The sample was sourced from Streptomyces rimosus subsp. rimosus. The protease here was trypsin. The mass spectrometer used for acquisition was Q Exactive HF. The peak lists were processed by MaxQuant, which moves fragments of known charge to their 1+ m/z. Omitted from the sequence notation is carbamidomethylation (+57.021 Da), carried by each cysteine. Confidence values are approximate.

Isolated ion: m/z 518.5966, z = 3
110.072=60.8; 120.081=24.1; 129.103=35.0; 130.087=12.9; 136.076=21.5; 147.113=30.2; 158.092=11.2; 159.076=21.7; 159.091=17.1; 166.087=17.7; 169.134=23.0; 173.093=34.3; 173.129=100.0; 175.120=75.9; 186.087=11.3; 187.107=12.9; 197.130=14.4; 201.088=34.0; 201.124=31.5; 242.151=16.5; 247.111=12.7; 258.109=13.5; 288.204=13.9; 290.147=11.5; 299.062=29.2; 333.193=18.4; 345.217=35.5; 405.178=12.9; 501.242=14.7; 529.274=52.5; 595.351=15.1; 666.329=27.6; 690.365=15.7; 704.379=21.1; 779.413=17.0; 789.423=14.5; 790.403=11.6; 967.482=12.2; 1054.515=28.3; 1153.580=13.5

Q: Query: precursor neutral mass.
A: First m/z − 1.00728, then × 3: 1552.768 Da.

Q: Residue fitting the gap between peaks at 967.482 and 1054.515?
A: The two peaks differ by 87.033; this matches serine (S), residue mass 87.032.

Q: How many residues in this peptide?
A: 14 residues long.

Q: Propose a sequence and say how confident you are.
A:
* TVAEVSGMLHPQER	0.99

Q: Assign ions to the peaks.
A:
H immonium	110.072
y1-NH3	158.092
int. AE-CO	173.093
a2	173.129
y1	175.120
int. VS	187.107
int. AE	201.088
b2	201.124
int. QE	258.109
y4	529.274
y5	666.329
y6	779.413
y8	967.482
y9	1054.515
y10	1153.580